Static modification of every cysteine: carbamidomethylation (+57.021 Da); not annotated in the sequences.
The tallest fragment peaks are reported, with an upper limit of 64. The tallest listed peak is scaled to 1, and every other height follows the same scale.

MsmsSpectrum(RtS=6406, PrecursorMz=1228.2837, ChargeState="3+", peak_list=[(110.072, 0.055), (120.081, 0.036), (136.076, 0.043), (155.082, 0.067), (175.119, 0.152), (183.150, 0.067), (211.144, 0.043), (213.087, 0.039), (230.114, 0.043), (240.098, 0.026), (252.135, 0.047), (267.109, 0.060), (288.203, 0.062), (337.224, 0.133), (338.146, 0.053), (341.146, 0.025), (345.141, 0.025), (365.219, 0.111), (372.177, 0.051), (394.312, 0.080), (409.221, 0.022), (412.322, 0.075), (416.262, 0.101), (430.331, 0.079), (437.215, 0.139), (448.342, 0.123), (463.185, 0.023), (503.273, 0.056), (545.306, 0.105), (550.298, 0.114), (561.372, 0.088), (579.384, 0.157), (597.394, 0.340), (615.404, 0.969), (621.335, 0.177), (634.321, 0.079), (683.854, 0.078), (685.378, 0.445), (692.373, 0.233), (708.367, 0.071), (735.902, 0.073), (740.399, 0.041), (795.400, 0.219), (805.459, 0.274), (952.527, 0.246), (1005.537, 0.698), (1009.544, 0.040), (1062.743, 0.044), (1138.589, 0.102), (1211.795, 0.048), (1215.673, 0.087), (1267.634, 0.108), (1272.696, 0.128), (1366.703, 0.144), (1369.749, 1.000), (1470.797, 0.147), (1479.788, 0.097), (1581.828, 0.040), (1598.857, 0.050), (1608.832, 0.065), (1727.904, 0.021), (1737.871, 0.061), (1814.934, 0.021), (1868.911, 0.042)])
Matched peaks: immonium H (110.072); immonium F (120.081); immonium Y (136.076); int(PG) (155.082); y1 (175.119); int(PL-CO) (183.150); int(PL) (211.144); int(QT) (230.114); int(PGP) (252.135); b2 (267.109); y2 (288.203); b3 (338.146); int(SEQ) (345.141); int(PGPL) (365.219); int(LEE) (372.177); a4 (409.221); y3 (416.262); b4 (437.215); int(FGEE) (463.185); y8(2+) (503.273); y4 (545.306); b5 (550.298); b6 (621.335); b12(2+) (634.321); b13(2+) (683.854); y12(2+) (685.378); b7 (692.373); y5 (708.367); y13(2+) (735.902); b14(2+) (740.399); y6 (795.400); b8 (805.459); b9 (952.527); y8 (1005.537); b10 (1009.544); b11 (1138.589); y10 (1215.673); b12 (1267.634); y11 (1272.696); b13 (1366.703); y12 (1369.749); y13 (1470.797); b14 (1479.788); y14-NH3 (1581.828); y14 (1598.857); b15 (1608.832); y15 (1727.904); b16 (1737.871); y16 (1814.934); b17 (1868.911)
Shortlist:
* HEAVLAALFGEEVLEEMSEQTPGPLPLSYEQIR | high
Modifications: none
Chemical formula: C164H256N40O54S
Error: +1.5 ppm
Explained intensity: 74%
Bonds covered: 29 of 32
Source protein: Multimerin-2 (MMRN2, Q9H8L6)
Location: 606-638

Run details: Derived from Homo sapiens. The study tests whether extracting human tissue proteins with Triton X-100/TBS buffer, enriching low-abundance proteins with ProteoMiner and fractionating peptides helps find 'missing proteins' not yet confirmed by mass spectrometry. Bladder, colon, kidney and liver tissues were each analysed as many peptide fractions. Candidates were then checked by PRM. The sample: material: kidney tissue; method: LC-MS/MS, Q Exactive HF. The peptides come from proteins digested with trypsin. Which fragmentation method? HCD.